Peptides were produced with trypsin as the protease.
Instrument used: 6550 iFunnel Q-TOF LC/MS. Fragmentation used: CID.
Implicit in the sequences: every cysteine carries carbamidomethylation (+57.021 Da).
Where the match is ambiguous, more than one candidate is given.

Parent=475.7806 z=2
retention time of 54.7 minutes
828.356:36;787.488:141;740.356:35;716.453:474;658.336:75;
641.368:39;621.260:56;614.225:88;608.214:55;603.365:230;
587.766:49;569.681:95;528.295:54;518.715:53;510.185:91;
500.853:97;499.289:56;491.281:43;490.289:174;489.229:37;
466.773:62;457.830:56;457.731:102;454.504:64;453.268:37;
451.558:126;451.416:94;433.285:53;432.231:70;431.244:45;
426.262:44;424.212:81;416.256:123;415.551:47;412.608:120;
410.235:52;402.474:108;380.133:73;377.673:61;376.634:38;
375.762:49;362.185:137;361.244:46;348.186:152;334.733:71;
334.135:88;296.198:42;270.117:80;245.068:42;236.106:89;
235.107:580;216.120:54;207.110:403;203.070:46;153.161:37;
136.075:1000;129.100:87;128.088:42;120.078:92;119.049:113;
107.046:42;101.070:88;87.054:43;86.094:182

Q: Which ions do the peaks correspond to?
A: y_3 +TIK at 361.244; y_4 +E at 490.289; y_5 +L at 603.365; y_6 +L at 716.453; y_7 +A at 787.488; b_2 +YA at 235.107; b_3 +L at 348.186; a_2 at 207.110; parent-H2O++ at 466.773; immonium L/I at 86.094; immonium Y at 136.075

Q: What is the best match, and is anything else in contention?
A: YALLETIK
How sure: confident, 99%
Also possible: none in contention